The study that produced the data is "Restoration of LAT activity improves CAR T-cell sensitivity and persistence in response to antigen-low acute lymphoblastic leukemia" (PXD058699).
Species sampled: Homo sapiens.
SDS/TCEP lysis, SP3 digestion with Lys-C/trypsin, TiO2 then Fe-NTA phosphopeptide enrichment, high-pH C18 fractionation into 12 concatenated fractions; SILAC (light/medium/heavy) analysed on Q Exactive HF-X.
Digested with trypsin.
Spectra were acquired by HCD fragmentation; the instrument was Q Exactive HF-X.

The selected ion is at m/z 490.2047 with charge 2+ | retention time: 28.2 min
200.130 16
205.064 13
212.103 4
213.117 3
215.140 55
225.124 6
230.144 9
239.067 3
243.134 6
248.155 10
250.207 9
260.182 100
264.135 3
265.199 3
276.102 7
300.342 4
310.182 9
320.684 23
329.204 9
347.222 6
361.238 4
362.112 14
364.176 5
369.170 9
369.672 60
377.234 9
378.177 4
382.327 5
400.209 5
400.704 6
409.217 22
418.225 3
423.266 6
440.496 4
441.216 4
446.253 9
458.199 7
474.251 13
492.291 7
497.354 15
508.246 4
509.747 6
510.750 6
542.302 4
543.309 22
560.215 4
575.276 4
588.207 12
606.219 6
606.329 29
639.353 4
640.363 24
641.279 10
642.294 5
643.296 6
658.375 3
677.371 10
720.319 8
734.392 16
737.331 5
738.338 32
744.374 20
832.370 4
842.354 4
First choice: M[Oxidation]GANS[Phospho]LER[Label:13C(6)]
Assignment confidence: 90%
Mass error: +1.1 ppm
Matched intensity: 14%
Cleavages seen: 5 of 7
From protein: Heterogeneous nuclear ribonucleoprotein M (HNRNPM, P52272)
Species: Homo sapiens
Peaks accounted for: 205.064 = b2, 212.103 = b3-CH4SO, 276.102 = b3, 310.182 = y2, 423.266 = y3, 441.216 = parent-H3PO4++, 492.291 = y4-H3PO4, 606.329 = y5-H3PO4, 677.371 = y6-H3PO4, 734.392 = y7-H3PO4, 832.370 = y7